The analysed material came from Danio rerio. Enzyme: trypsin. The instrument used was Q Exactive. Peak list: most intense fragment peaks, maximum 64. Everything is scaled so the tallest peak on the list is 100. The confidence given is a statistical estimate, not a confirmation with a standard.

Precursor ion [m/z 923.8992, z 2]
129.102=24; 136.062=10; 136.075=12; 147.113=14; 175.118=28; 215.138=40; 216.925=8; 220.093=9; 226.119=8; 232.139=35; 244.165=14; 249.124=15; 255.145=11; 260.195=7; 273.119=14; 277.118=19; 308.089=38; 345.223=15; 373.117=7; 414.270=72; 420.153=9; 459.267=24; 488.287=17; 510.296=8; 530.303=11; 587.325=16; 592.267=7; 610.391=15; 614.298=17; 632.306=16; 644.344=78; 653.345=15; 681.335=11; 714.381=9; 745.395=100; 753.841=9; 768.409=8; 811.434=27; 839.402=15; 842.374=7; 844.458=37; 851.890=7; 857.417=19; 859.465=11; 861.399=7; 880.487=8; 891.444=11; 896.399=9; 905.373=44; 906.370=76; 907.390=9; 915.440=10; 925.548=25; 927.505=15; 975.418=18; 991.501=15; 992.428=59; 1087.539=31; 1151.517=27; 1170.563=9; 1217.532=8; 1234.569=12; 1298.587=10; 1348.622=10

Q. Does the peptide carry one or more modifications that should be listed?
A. Yes, report oxidation on M6, carbamidomethylation on C7 and oxidation on M8.

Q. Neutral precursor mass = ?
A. The calculation (m/z − 1.00728) × 2 returns 1845.784 Da.

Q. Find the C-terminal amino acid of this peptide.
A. R (arginine).

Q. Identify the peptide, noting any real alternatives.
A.
  FETGNM(ox)C(cam)M(ox)VTGGANLGR | 99%

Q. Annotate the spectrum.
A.
y1: 175.118
y2: 232.139
a2: 249.124
TGN internal: 273.119
b2: 277.118
y3: 345.223
TGNM(ox) internal: 420.153
y4: 459.267
y5: 530.303
y6: 587.325
y7: 644.344
y8: 745.395
y9: 844.458
y10: 991.501
y11: 1151.517
y12-CH4SO: 1234.569